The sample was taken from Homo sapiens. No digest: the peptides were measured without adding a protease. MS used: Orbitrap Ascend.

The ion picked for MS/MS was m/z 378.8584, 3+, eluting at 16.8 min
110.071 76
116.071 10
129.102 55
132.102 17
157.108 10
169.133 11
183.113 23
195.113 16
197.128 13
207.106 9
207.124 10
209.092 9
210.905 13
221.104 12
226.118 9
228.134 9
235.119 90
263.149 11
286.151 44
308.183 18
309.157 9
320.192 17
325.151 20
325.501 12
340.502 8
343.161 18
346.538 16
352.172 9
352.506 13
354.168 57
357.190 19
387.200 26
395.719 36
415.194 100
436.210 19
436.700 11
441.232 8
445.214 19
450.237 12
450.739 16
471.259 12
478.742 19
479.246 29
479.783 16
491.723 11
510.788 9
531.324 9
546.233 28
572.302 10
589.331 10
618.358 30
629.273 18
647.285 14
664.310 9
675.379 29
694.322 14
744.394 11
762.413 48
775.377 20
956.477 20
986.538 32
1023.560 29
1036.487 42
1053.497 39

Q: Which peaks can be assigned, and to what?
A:
mz,ion
589.331,y5
286.151,b2 +RE
415.194,b3 +E
546.233,b4 +M
647.285,b5 +T
775.377,b6 +K
445.214,b7²⁺ +N
228.134,y2-H2O
343.161,y3-NH3
471.259,y4-NH3
572.302,y5-NH3
352.172,y6-NH3²⁺
629.273,b5-H2O
436.210,b7-H2O²⁺
436.700,b7-NH3²⁺
387.200,a3

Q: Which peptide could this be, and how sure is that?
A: REEMTKNQV
Match probability: 0.99
Next best: none close
Likely interfering peptide: HPHSGSGRSVL, charge 3, m/z 378.53; its peaks: y1 132.102, b2 235.119, y5 531.324, y6 618.358, y7 675.379, y8 762.413